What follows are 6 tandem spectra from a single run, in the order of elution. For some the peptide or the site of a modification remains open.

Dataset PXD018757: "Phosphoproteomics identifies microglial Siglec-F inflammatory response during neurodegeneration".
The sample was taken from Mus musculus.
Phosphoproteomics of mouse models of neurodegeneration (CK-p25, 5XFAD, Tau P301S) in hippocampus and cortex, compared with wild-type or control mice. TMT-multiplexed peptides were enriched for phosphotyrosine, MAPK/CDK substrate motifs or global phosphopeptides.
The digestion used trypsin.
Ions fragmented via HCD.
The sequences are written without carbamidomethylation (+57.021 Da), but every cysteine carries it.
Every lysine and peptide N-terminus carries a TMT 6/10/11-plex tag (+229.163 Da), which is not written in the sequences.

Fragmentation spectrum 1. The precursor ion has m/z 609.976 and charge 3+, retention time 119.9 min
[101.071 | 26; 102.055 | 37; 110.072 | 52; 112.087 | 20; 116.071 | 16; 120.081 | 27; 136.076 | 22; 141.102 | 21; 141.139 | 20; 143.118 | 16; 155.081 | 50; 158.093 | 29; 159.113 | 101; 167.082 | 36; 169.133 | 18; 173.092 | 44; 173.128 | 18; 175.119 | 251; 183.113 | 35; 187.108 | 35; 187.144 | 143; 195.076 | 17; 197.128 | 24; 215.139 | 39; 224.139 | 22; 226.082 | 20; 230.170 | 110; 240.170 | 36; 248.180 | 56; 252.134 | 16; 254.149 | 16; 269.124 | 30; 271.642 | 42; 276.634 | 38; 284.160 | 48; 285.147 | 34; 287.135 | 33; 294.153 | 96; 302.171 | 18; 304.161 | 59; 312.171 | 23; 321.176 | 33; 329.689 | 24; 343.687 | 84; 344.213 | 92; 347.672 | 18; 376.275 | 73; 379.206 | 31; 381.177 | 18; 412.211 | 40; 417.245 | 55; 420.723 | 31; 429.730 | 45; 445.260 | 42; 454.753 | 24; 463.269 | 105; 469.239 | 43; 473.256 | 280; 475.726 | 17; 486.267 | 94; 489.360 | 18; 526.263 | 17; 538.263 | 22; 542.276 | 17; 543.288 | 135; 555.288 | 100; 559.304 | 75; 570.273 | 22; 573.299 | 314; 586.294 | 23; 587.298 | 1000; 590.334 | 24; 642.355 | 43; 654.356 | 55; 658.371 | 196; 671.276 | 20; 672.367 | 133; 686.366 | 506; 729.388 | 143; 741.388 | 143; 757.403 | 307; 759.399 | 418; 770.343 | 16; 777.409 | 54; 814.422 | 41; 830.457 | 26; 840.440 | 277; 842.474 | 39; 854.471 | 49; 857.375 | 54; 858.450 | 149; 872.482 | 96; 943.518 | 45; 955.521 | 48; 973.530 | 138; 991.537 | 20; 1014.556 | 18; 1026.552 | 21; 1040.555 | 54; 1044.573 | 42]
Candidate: NENVATLSVSS(+79.97)LER (prob. 55%); or NENVATLSVS(+79.97)SLER (prob. 45%)
Too few site-determining ions to place the modification firmly.
Source protein: Adhesion G protein-coupled receptor B1 (Adgrb1, Q3UHD1)
Fragment annotation, assuming the first:
m/z 175.12: y1
m/z 304.16: y2
m/z 417.25: y3
m/z 671.28: y5
m/z 770.34: y6
m/z 857.38: y7
m/z 344.21: b1
m/z 473.26: b2
m/z 587.30: b3
m/z 686.37: b4
m/z 757.40: b5
m/z 858.45: b6
m/z 158.09: y1-NH3
m/z 287.14: y2-NH3
m/z 486.27: y4-H3PO4
m/z 573.30: y5-H3PO4
m/z 672.37: y6-H3PO4
m/z 759.40: y7-H3PO4
m/z 872.48: y8-H3PO4
m/z 973.53: y9-H3PO4
m/z 1044.57: y10-H3PO4
m/z 570.27: b3-NH3
m/z 840.44: b6-H2O
m/z 1040.56: b8-H2O
m/z 445.26: a2
m/z 559.30: a3
m/z 658.37: a4
m/z 830.46: a6
m/z 155.08: int(AT-H2O)
m/z 159.11: int(SV-CO)
m/z 173.09: int(AT)
m/z 187.11: int(SV)
m/z 187.14: int(TL-CO)
m/z 197.13: int(TL-H2O)
m/z 215.14: int(TL)
m/z 284.16: int(TLS-H2O)
m/z 302.17: int(TLS)
m/z 102.06: immonium E
m/z 112.09: immonium R-NH3
m/z 230.17: cleaved tag

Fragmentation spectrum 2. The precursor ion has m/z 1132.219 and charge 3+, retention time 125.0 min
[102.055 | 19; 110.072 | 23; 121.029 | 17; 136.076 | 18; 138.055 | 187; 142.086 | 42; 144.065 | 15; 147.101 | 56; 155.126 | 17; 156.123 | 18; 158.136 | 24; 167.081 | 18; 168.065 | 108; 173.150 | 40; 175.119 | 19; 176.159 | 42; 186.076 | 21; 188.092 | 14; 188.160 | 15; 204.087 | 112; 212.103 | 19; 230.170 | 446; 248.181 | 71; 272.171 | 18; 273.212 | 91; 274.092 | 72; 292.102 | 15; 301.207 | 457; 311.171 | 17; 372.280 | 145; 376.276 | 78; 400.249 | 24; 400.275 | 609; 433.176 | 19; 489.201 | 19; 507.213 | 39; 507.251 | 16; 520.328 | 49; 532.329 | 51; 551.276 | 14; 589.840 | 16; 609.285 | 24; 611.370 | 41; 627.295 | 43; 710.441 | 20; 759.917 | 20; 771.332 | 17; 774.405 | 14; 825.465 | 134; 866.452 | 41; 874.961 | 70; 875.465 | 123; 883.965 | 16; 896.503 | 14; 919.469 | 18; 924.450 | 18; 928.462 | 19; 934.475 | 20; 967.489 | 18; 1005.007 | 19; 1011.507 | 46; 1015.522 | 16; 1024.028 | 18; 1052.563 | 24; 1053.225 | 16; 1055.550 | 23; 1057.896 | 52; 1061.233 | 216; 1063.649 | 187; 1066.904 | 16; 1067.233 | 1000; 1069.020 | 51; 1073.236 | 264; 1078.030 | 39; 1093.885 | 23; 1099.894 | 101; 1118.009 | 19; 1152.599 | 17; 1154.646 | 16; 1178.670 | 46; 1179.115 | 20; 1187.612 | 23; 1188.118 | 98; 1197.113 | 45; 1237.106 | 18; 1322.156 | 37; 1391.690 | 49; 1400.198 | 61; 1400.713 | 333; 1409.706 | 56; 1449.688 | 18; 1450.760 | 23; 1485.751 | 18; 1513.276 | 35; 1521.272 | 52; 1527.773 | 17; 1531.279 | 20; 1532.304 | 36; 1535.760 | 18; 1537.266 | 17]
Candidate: AVPNVDAGS(+79.97)IISDTERS(+79.97)DDGKESGK (prob. 65%); or AVPNVDAGSIIS(+79.97)DTERS(+79.97)DDGKESGK (prob. 20%); or AVPNVDAGS(+79.97)IISDT(+79.97)ERSDDGKESGK (prob. 5%)
Too few site-determining ions to place the modification firmly.
Source protein: Neurobeachin (Nbea, Q9EPN1)
Fragment annotation, assuming the first:
m/z 376.28: y1
m/z 520.33: y3
m/z 1063.65: y6
m/z 532.33: y6(2+)
m/z 1178.67: y7
m/z 589.84: y7(2+)
m/z 301.21: b1
m/z 400.28: b2
m/z 611.37: b4
m/z 710.44: b5
m/z 825.47: b6
m/z 896.50: b7
m/z 759.92: y10-H3PO4(2+)
m/z 874.96: y12-H3PO4(2+)
m/z 1450.76: b13-H3PO4
m/z 273.21: a1
m/z 372.28: a2
m/z 311.17: int(VPN)
m/z 102.06: immonium E
m/z 230.17: cleaved tag
m/z 875.47: y12-H3PO4(2+) iso1

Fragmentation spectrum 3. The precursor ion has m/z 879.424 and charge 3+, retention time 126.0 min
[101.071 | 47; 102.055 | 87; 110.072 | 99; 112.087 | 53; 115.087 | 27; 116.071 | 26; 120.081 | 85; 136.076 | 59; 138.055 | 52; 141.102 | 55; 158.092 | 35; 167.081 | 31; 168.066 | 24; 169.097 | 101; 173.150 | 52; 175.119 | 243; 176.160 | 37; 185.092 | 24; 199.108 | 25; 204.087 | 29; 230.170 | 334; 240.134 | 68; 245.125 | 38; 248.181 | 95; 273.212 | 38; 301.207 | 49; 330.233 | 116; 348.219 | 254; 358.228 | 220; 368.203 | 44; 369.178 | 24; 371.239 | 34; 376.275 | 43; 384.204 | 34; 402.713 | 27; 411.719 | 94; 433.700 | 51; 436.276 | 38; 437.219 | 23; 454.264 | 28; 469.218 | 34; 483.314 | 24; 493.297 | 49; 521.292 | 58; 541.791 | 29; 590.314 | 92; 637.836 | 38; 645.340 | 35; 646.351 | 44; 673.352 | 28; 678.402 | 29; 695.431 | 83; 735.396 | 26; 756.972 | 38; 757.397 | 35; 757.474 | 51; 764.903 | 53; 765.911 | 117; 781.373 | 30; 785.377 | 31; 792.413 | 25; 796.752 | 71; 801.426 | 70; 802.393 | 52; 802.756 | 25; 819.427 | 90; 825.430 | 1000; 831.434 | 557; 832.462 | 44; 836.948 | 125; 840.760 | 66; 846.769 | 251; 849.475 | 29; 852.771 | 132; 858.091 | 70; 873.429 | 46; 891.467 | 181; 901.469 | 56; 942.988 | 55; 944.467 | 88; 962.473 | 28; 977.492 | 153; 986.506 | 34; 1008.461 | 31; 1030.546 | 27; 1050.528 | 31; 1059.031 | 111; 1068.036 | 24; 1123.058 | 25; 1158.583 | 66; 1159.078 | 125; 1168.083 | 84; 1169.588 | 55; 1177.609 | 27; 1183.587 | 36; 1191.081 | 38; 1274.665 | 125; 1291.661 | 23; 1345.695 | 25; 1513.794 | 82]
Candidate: QYS(+79.97)M(+15.99)EAAPAAPFRPSQGFLSR (prob. 99%)
Source protein: Ras/Rap GTPase-activating protein SynGAP (Syngap1, F6SEU4)
Fragment annotation:
m/z 175.12: y1
m/z 891.47: y8
m/z 646.35: y11(2+)
m/z 765.91: y14(2+)
m/z 801.43: y15(2+)
m/z 836.95: y16(2+)
m/z 901.47: y17(2+)
m/z 358.23: b1
m/z 521.29: b2
m/z 158.09: y1-NH3
m/z 245.13: y2-NH3
m/z 1030.55: y9-NH3
m/z 1177.61: y10-NH3
m/z 1274.67: y11-NH3
m/z 637.84: y11-NH3(2+)
m/z 1345.70: y12-NH3
m/z 673.35: y12-NH3(2+)
m/z 1513.79: y14-NH3
m/z 757.40: y14-NH3(2+)
m/z 590.31: b3-H3PO4
m/z 1008.46: b7-H3PO4
m/z 330.23: a1
m/z 493.30: a2
m/z 846.77: precursor-H3PO4(3+)
m/z 858.09: precursor-CH4SO(3+)
m/z 240.13: int(AAP)
m/z 369.18: int(EAAP)
m/z 101.07: immonium Q
m/z 102.06: immonium E
m/z 112.09: immonium R-NH3
m/z 120.08: immonium F
m/z 136.08: immonium Y
m/z 230.17: cleaved tag

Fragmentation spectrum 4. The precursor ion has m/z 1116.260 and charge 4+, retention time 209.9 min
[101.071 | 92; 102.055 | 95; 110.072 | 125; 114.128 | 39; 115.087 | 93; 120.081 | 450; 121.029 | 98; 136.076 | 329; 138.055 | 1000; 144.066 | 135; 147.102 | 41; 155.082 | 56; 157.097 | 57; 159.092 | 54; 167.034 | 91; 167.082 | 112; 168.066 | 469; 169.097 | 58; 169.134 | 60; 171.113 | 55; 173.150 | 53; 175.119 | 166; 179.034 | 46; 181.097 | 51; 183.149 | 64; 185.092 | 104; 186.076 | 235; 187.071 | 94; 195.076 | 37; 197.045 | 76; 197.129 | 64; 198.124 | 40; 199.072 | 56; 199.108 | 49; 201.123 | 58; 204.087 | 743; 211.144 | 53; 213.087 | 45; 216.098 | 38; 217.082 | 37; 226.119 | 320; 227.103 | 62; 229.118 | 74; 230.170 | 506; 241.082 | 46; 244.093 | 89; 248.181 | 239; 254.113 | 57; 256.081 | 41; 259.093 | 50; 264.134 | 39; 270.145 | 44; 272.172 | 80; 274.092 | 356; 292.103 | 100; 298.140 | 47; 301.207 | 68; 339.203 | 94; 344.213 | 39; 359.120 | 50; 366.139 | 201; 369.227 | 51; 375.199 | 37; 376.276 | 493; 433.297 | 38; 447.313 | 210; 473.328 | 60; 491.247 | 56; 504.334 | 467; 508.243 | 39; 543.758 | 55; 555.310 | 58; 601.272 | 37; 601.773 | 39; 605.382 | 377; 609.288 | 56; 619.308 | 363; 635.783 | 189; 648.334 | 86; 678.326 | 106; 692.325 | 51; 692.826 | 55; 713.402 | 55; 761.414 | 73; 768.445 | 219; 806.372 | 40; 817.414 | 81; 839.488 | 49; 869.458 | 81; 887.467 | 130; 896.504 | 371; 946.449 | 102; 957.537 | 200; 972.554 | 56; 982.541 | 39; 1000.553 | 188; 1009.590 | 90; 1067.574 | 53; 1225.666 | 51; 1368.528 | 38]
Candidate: NM(+15.99)QPTES(+79.97)ADS(+79.97)LVEYGEGDQSIFNEDGSFIGAYTGAK (prob. 45%); or NM(+15.99)QPTES(+79.97)ADSLVEYGEGDQSIFNEDGS(+79.97)FIGAYTGAK (prob. 25%); or NM(+15.99)QPTES(+79.97)ADSLVEYGEGDQS(+79.97)IFNEDGSFIGAYTGAK (prob. 15%)
Too few site-determining ions to place the modification firmly.
Source protein: Neural cell adhesion molecule L1-like protein (Chl1, P70232)
Fragment annotation, assuming the first:
m/z 376.28: y1
m/z 447.31: y2
m/z 504.33: y3
m/z 605.38: y4
m/z 768.45: y5
m/z 839.49: y6
m/z 896.50: y7
m/z 1009.59: y8
m/z 344.21: b1
m/z 491.25: b2
m/z 619.31: b3
m/z 817.41: b5
m/z 946.45: b6
m/z 555.31: b3-CH4SO
m/z 1368.53: b10-H3PO4
m/z 244.09: int(GEG)
m/z 359.12: int(NED)
m/z 101.07: immonium Q
m/z 102.06: immonium E
m/z 120.08: immonium F
m/z 136.08: immonium Y
m/z 230.17: cleaved tag

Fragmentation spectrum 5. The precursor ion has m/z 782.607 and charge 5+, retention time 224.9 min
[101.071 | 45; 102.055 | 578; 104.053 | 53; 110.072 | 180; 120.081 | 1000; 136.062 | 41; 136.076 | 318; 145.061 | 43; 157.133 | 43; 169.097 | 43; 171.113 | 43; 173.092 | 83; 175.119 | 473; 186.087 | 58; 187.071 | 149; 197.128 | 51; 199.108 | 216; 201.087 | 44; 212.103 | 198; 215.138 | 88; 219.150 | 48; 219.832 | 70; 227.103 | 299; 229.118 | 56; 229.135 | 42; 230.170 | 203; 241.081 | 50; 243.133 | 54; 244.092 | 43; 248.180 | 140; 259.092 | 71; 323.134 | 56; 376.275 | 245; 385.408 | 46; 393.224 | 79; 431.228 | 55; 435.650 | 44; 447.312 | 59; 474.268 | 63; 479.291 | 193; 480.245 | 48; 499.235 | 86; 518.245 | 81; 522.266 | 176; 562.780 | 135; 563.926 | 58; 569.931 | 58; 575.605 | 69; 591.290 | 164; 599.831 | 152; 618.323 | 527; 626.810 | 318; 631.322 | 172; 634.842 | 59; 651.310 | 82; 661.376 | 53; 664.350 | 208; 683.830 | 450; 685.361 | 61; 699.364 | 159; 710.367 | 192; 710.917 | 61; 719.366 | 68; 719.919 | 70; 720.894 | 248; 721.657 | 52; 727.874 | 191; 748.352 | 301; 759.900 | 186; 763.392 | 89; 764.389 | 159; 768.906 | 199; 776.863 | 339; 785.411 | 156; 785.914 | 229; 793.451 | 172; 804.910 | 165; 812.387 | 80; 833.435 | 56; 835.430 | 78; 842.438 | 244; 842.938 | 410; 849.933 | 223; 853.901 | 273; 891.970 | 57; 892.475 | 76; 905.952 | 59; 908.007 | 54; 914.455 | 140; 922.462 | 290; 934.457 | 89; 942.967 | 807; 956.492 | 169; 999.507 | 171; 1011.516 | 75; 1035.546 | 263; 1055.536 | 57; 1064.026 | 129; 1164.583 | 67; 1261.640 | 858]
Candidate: AEKTS(+79.97)PTPSVFVELGEEELEAVTARPEAVER (prob. 80%); or AEKT(+79.97)SPTPSVFVELGEEELEAVTARPEAVER (prob. 15%)
Too few site-determining ions to place the modification firmly.
Source protein: Bcl-2-like protein 13 (Bcl2l13, P59017)
Fragment annotation, assuming the first:
m/z 175.12: y1
m/z 474.27: y4
m/z 599.83: y11(2+)
m/z 664.35: y12(2+)
m/z 720.89: y13(2+)
m/z 785.41: y14(2+)
m/z 849.93: y15(2+)
m/z 914.46: y16(2+)
m/z 942.97: y17(2+)
m/z 999.51: y18(2+)
m/z 1064.03: y19(2+)
m/z 1055.54: b5
m/z 719.37: b9(2+)
m/z 768.91: b10(2+)
m/z 842.44: b11(2+)
m/z 891.97: b12(2+)
m/z 956.49: b13(2+)
m/z 1011.52: y9-NH3
m/z 905.95: y16-NH3(2+)
m/z 934.46: y17-NH3(2+)
m/z 479.29: b5-H3PO4(2+)
m/z 618.32: b7-H2O(2+)
m/z 710.37: b9-H2O(2+)
m/z 719.92: b10-H3PO4(2+)
m/z 759.90: b10-H2O(2+)
m/z 793.45: b11-H3PO4(2+)
m/z 833.44: b11-H2O(2+)
m/z 431.23: int(PSVF)
m/z 102.06: immonium E
m/z 120.08: immonium F
m/z 230.17: cleaved tag
m/z 785.91: y14(2+) iso1
m/z 842.94: b11(2+) iso1
m/z 892.48: b12(2+) iso1

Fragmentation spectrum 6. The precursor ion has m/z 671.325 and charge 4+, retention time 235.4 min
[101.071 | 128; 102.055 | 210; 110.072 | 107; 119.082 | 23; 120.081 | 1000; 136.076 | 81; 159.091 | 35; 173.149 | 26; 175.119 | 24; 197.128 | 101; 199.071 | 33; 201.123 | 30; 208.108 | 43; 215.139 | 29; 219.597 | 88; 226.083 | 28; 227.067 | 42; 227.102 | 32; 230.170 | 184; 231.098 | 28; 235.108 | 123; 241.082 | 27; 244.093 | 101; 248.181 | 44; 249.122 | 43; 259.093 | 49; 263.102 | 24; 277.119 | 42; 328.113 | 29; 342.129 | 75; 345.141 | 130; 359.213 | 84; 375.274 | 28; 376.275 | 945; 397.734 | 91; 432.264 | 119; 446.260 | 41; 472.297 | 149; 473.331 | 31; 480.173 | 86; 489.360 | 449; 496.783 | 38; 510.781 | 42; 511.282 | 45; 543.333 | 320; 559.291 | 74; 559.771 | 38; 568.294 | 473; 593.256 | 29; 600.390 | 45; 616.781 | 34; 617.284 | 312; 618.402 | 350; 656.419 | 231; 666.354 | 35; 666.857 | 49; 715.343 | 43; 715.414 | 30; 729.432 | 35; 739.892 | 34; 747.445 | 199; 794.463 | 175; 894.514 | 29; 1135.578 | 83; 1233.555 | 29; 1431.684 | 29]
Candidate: ELALS(+79.97)S(+79.97)PEDLTQDFEELK (prob. 99%)
Source protein: Microtubule-associated protein 1A (Map1a, Q9QYR6)
Fragment annotation:
m/z 376.28: y1
m/z 489.36: y2
m/z 618.40: y3
m/z 747.45: y4
m/z 894.51: y5
m/z 359.21: b1
m/z 472.30: b2
m/z 543.33: b3
m/z 656.42: b4
m/z 600.39: y3-H2O
m/z 729.43: y4-H2O
m/z 1233.56: b9-H3PO4
m/z 197.13: int(LT-H2O)
m/z 215.14: int(LT)
m/z 227.10: int(PE)
m/z 231.10: int(EE-CO)
m/z 235.11: int(DF-CO)
m/z 241.08: int(EE-H2O)
m/z 244.09: int(QD)
m/z 249.12: int(FE-CO)
m/z 259.09: int(EE)
m/z 263.10: int(DF)
m/z 277.12: int(FE)
m/z 342.13: int(PED)
m/z 345.14: int(TQD)
m/z 101.07: immonium Q
m/z 102.06: immonium E
m/z 120.08: immonium F
m/z 230.17: cleaved tag